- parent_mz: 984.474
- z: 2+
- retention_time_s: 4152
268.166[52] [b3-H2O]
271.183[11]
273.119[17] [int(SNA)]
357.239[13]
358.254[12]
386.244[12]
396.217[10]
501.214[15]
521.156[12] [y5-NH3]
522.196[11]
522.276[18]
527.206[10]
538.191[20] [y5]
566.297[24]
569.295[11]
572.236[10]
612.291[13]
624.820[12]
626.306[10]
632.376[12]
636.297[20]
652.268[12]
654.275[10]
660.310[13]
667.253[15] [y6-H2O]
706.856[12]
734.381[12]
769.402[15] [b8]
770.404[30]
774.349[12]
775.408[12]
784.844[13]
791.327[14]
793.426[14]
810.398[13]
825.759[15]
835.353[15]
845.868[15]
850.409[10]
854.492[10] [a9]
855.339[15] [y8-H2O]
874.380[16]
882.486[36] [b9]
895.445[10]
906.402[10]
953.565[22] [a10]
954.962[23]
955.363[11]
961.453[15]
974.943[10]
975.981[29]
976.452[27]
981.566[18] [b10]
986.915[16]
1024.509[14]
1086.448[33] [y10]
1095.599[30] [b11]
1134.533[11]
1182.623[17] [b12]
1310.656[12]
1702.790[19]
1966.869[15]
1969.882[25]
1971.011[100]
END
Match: LTAVPESAIVNSTFSNASC(+57.02)
Probability: 90%
Next best: none
PTMs: carbamidomethylation on C19
Chemical formula: C83H134N22O31S
Calculated mass: 1966.9306 Da
Intensity explained: 28%
Backbone bonds with an ion: 6 of 18
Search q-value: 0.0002
Protein's organism: Escherichia coli
Order not shown by the fragments: L1-A8, T13-F14, S15-C19

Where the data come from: Species: Escherichia coli. Sample conditions: run type: fraction series; extract: tryptic digest, SCX StageTip fractionation; fraction: SCX fraction 2. Proteins were digested with trypsin. These spectra were measured on timsTOF Pro.